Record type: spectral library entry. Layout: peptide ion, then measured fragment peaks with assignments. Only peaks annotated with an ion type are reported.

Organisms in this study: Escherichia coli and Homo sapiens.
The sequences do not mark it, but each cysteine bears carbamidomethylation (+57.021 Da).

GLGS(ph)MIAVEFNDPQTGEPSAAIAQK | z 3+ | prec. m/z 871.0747
785.449	100 y8
1072.555	44 y11
971.509	41 y10
541.279	41 b6-H3PO4
612.316	34 b7-H3PO4
346.207	31 y3
327.165	31 int. PQT
640.338	31 y13-H2O^2+
711.383	28 b8-H3PO4
649.339	27 y13^2+
120.080	26 Imm-F
1297.663	23 y13
129.102	20 y1-H2O
511.284	18 int. PSAAIA
513.230	18 int. PQTGE
428.196	18 b5-H3PO4
840.433	16 b9-H3PO4
393.228	16 y8^2+
914.493	13 y9
1216.553	12 b12-H3PO4
143.117	12 a2
171.113	10 b2
Est. probability: 99%

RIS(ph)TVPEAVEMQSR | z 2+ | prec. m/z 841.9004
792.910	100 parent-H3PO4^2+
1046.491	12 y9
339.214	4 b3-H3PO4
1246.607	4 y11
521.250	3 y4
820.396	3 y7
539.329	3 b5-H3PO4
175.119	2 y1
637.306	2 b5
1145.559	2 y10
1064.571	2 b10-H3PO4
440.261	2 b4-H3PO4
270.192	2 b2
1315.627	2 y12-H3PO4
619.295	1 b5-H2O
765.424	1 b7-H3PO4
1428.712	1 y13-H3PO4
833.389	1 parent-NH3^2+
609.311	1 a5
112.087	1 Imm-R-NH3
157.108	1 y1-H2O
Est. probability: 99%

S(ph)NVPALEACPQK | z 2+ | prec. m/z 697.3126
1013.505	100 y9
283.139	30 b3-H3PO4
507.257	26 y9^2+
372.223	24 y3
184.071	21 b2-H3PO4
381.116	20 b3
282.048	19 b2
845.416	18 y7
642.290	15 int. PALEAC
353.121	14 a3
916.452	14 y8
732.332	14 y6
603.290	13 y5
169.097	12 int. PA
532.253	10 y4
411.223	8 int. PALE
226.118	7 int. PQ
282.181	6 int. PAL
482.260	5 int. PALEA
141.102	5 int. PA-CO
129.102	4 y1-H2O
147.112	3 y1
265.022	2 b2-NH3
354.213	2 y3-H2O
515.229	2 y4-NH3
130.086	2 y1-NH3
514.244	2 y4-H2O
995.496	2 y9-H2O
451.230	2 b5-H3PO4
314.170	2 int. ALE
714.322	2 y6-H2O
361.117	2 int. EAC
996.487	2 y9-NH3
564.315	2 b6-H3PO4
258.144	2 y2-NH3
380.192	1 b4-H3PO4
275.171	1 y2
693.356	1 b7-H3PO4
Est. probability: 99%

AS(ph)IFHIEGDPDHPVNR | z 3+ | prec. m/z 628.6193
485.282	100 y4
417.713	50 y7^2+
110.071	43 Imm-H
952.449	34 b9-H3PO4
596.294	28 parent-H3PO4^3+ isotope
622.341	23 y5
311.674	22 y5^2+
408.708	22 y7-H2O^2+
538.276	22 b5-H3PO4
595.959	21 parent-H3PO4^3+
834.419	15 y7
651.360	15 b6-H3PO4
624.800	14 y11^2+
1164.528	13 b11-H3PO4
285.134	10 int. FH
350.145	9 int. PDH
693.329	9 y12^2+
568.259	9 y10^2+
254.149	9 b3-H3PO4
243.145	9 y4^2+
780.402	8 b7-H3PO4
175.119	8 y1
251.150	7 int. HI
1135.509	7 y10
223.155	7 int. HI-CO
737.365	6 y6
388.229	6 y3
503.737	6 y9^2+
559.254	6 y10-H2O^2+
468.255	5 y4-NH3
213.086	5 int. DP
511.912	4 y13^3+ isotope
767.365	4 y13^2+ isotope
369.187	4 y6^2+
398.217	4 int. IFH
289.161	4 y2
651.298	3 b12-H3PO4^2+
511.577	3 y13^3+
766.865	3 y13^2+
1006.468	3 y9
120.080	3 Imm-F
Est. probability: 99%

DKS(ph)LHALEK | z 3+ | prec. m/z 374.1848
84.081	100 Imm-K-NH3
129.102	63 y1-H2O
110.071	47 Imm-H
130.086	29 y1-NH3
86.096	23 Imm-L/I
88.039	21 a1
147.112	20 y1
258.144	18 y2-H2O
460.276	13 y4
331.138	10 b5^2+
276.155	10 y2
157.133	9 int. AL-CO
282.150	9 b5-H3PO4^2+
226.118	9 b2-H2O
102.055	8 Imm-E
390.223	8 y7-H3PO4^2+
299.171	7 y5^2+
84.044	7 Imm-E-H2O
389.239	7 y3
185.128	6 int. AL
209.103	6 int. HA
634.331	6 b6-H3PO4
244.129	6 b2
317.668	5 b6-H3PO4^2+
322.187	5 int. LHA
563.292	4 b5-H3PO4
313.150	4 b3-H3PO4
597.334	3 y5
251.150	3 int. LH
366.657	3 b6^2+
426.234	3 b4-H3PO4
451.229	3 int. HALE
227.102	2 b2-NH3
Est. probability: 99%

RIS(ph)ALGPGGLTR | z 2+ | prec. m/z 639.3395
590.351	100 parent-H3PO4^2+
175.119	4 y1
841.487	4 y9
339.214	4 b3-H3PO4
657.367	4 y7
910.509	2 y10-H3PO4
1023.593	2 y11-H3PO4
270.192	2 b2
228.134	1 int. GGL
112.087	1 Imm-R-NH3
770.451	1 y8
580.356	1 b6-H3PO4
259.140	1 y2-NH3
791.451	1 b9-H3PO4
157.108	1 y1-H2O
410.250	1 b4-H3PO4
523.334	1 b5-H3PO4
904.534	1 b10-H3PO4
1005.581	1 b11-H3PO4
Est. probability: 99%